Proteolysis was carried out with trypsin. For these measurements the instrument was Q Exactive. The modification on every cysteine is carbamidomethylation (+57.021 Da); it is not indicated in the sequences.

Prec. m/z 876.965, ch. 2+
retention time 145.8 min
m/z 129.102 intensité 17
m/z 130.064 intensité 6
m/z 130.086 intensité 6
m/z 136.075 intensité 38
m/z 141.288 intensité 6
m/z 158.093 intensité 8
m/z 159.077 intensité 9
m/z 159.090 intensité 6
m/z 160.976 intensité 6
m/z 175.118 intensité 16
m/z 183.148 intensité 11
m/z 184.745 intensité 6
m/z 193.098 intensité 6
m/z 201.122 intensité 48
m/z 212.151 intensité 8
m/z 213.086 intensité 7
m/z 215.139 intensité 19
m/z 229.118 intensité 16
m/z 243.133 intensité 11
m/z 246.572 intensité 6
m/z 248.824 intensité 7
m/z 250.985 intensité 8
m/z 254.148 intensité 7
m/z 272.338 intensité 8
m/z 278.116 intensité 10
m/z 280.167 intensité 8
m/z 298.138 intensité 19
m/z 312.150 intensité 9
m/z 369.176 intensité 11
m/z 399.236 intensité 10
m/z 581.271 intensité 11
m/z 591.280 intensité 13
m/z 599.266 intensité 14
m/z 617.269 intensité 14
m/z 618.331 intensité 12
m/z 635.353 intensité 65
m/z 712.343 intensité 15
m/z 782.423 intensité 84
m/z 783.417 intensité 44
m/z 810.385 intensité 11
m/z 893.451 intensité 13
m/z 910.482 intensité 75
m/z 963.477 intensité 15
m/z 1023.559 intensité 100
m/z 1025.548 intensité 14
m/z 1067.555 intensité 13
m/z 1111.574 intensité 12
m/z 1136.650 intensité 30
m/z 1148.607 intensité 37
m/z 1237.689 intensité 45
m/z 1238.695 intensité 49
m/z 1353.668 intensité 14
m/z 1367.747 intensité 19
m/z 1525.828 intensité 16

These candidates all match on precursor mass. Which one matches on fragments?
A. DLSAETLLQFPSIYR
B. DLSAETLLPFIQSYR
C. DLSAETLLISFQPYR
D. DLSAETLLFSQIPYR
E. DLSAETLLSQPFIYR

Answer: A, DLSAETLLQFPSIYR.

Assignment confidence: 99%
Fragment annotation: 136.075 [imm. Y], 158.093 [y1-NH3], 159.077 [int(SA)], 175.118 [y1], 201.122 [a2], 215.139 [int(TL)], 229.118 [b2], 298.138 [b3-H2O], 369.176 [b4-H2O], 599.266 [b6-H2O], 617.269 [b6], 618.331 [y5-NH3], 635.353 [y5], 712.343 [b7-H2O], 782.423 [y6], 893.451 [y7-NH3], 910.482 [y7], 1023.559 [y8], 1136.650 [y9], 1237.689 [y10], 1238.695 [y10+i]